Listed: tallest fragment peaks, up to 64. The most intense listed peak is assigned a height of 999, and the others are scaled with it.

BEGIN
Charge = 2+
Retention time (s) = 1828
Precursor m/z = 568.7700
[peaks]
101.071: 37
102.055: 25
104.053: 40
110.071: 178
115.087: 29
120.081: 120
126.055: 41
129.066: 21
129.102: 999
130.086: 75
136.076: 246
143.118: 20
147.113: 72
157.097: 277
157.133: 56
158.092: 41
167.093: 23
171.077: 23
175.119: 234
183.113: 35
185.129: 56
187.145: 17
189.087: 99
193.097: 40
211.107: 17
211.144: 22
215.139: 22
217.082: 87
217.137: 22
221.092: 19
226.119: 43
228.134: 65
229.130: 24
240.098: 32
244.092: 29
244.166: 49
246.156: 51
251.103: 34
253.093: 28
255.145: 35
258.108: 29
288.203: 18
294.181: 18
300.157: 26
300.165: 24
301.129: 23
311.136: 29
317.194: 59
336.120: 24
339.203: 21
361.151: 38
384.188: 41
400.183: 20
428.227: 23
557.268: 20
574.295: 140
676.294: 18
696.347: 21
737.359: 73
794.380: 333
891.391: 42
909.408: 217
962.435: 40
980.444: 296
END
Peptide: [+43.0058]-IADGYEQAAR - 99%
PTMs: carbamylation on the N-terminus
Chemical formula: C47H73N15O18
Error: -0.3 ppm
Cleavages seen: 8 of 9
From protein: T-complex protein 1 subunit epsilon (CCT5, P48643)
Residues: 133-142
Protein's organism: Homo sapiens
Annotation:
101.071,immonium Q
102.055,immonium E
129.102,a1
136.076,immonium Y
157.097,b1
158.092,y1-NH3
175.119,y1
193.097,internal-GY-CO
221.092,internal-GY
228.134,b2
229.130,y2-NH3
240.098,internal-EQ-H2O
244.092,internal-ADG
246.156,y2
258.108,internal-EQ
300.165,y3-NH3
317.194,y3
336.120,internal-DGY
400.183,b4
428.227,y4-NH3
557.268,y5-NH3
574.295,y5
737.359,y6
794.380,y7
891.391,b8
909.408,y8
980.444,y9

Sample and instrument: Taxon: Homo sapiens. The sample: clinical group: histologically normal; time: adult; material: monocytes; extract: basic reversed-phase peptide fractionation; method: basic reversed-phase fractionation, LTQ Orbitrap Velos; fraction: 11. The digesting enzyme was trypsin. Fragmentation: HCD.